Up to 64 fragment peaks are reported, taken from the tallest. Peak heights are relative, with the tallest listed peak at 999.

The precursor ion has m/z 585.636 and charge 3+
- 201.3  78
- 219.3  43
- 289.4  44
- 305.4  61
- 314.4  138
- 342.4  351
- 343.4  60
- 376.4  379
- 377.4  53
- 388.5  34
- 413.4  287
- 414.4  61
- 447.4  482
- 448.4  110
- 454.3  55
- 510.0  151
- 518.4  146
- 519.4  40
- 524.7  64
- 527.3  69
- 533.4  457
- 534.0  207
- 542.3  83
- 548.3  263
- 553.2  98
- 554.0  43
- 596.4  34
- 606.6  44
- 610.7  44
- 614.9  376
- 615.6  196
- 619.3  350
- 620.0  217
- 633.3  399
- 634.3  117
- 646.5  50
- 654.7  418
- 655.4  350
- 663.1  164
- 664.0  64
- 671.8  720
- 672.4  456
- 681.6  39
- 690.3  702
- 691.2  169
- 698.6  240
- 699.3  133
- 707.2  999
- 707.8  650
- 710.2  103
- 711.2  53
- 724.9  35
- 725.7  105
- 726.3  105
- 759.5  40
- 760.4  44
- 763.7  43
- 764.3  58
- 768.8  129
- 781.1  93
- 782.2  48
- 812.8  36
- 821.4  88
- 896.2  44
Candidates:
* (ac)-ADIANYK(itraq8)DAASNR - very strong
Chemical formula: C67[13C]7H119N22[15N]O26; Intensity explained: 60%; Bonds covered: 11 of 12; Order not fixed by the main ion series: N12-R13
What each peak is:
- 201.3  78 a2
- 219.3  43 none
- 289.4  44 y2
- 305.4  61 none
- 314.4  138 a3
- 342.4  351 b3
- 343.4  60 none
- 376.4  379 y3
- 377.4  53 y3 isotope
- 388.5  34 none
- 413.4  287 b4
- 414.4  61 b4 isotope
- 447.4  482 y4
- 448.4  110 y4 isotope
- 454.3  55 none
- 510.0  151 y11+++
- 518.4  146 y5
- 519.4  40 y5 isotope
- 524.7  64 none
- 527.3  69 b5
- 533.4  457 y7++
- 534.0  207 none
- 542.3  83 none
- 548.3  263 y12+++
- 553.2  98 b7-H2O++
- 554.0  43 none
- 596.4  34 none
- 606.6  44 none
- 610.7  44 none
- 614.9  376 y8++
- 615.6  196 none
- 619.3  350 b8++
- 620.0  217 none
- 633.3  399 y6
- 634.3  117 y6 isotope
- 646.5  50 none
- 654.7  418 none
- 655.4  350 none
- 663.1  164 y9-H2O++
- 664.0  64 none
- 671.8  720 y9++
- 672.4  456 none
- 681.6  39 none
- 690.3  702 b6 or b10++
- 691.2  169 none
- 698.6  240 y10-H2O++
- 699.3  133 none
- 707.2  999 none
- 707.8  650 y10++
- 710.2  103 none
- 711.2  53 none
- 724.9  35 none
- 725.7  105 none
- 726.3  105 none
- 759.5  40 none
- 760.4  44 none
- 763.7  43 none
- 764.3  58 y11++
- 768.8  129 none
- 781.1  93 none
- 782.2  48 none
- 812.8  36 none
- 821.4  88 y12++
- 896.2  44 none

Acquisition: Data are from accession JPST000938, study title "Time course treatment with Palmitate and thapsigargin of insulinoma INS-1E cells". The sample comes from Rattus rattus. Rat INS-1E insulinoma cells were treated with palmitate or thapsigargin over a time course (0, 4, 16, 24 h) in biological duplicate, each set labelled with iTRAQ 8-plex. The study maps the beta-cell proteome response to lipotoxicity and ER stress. The sample: material: INS-1E insulinoma cells; strain: INS-1E. Enzyme: trypsin. Acquired on LTQ Orbitrap Velos with CID. Fragment tolerance: 0.5 m/z.